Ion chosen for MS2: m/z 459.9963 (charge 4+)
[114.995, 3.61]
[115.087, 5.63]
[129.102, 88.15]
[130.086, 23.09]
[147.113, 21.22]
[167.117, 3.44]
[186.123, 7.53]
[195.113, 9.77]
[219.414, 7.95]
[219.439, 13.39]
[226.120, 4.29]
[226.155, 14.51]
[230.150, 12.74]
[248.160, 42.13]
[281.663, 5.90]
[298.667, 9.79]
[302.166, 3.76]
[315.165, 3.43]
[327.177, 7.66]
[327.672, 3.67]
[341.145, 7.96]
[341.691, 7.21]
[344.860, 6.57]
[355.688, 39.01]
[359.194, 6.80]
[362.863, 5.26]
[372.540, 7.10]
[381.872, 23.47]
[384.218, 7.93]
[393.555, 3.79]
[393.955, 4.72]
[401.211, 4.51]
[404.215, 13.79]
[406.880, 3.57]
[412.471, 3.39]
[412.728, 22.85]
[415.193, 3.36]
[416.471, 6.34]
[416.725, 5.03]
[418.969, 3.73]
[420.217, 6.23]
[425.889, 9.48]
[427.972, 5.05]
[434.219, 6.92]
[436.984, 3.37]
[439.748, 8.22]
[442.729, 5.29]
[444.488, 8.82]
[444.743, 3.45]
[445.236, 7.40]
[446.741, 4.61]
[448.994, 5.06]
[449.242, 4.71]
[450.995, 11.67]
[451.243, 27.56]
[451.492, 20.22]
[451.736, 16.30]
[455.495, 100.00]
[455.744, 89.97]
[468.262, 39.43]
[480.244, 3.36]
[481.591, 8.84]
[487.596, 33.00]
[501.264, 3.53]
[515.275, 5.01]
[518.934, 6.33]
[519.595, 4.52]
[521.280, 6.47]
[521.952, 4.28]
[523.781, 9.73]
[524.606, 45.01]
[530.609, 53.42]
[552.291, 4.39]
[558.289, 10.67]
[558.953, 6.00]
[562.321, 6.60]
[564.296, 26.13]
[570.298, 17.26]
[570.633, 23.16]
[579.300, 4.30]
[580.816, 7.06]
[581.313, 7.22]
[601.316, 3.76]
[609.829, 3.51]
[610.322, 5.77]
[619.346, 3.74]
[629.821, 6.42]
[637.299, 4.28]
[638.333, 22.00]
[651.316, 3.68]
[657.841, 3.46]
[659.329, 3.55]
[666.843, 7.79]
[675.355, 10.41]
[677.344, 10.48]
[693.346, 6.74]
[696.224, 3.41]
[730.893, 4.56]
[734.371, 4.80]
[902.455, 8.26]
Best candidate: RRPE[+57.0215]NPKPQDGKETK
Assignment confidence: 35%
Alternatives: [+57.0215]-RRPENPKPQDGKETK [30%]
Neutral mass: 1835.956 Da
Ion assignments, taking the likeliest candidate: y1 +K 147.11, y2 +T 248.16, y5 +GKE 562.32, y5²⁺ 281.66, y6 +D 677.34, y8 +PQ 902.46, y8²⁺ 451.74, b4²⁺ 298.67, b5²⁺ +N 355.69, b6²⁺ +P 404.22, b7²⁺ +K 468.26, b8³⁺ +P 344.86, b9²⁺ +Q 580.82, b10²⁺ +D 638.33, b10³⁺ 425.89, b11²⁺ +G 666.84, b12²⁺ +K 730.89, b12³⁺ 487.60, b13³⁺ +E 530.61, y1-H2O 129.10, y1-NH3 130.09, y2-H2O 230.15, y3-H2O 359.19, y6-H2O 659.33, y8-H2O²⁺ 442.73, b4-NH3 579.30, b5-NH3 693.35, b10-NH3²⁺ 629.82, b11-H2O²⁺ 657.84, parent-H2O⁴⁺ 455.50, parent-NH3⁴⁺ 455.74, internal GK 186.12, internal PQ 226.12, internal PK 226.16, internal GKE 315.17, internal PQD 341.15, b9²⁺ M+1 581.31

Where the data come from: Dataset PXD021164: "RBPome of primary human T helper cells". This one is from Homo sapiens. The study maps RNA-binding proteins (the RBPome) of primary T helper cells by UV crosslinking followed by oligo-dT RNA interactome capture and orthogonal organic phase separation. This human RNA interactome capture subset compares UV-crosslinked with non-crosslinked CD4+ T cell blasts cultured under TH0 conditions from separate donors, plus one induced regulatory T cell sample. The sample: material: CD4+ T helper cells (TH0 culture); treatment: UV crosslinking; extract: oligo-dT RNA interactome capture eluate, RNase treated. Proteins were digested with trypsin. Precursors were fragmented using HCD; instrument: Q Exactive HF.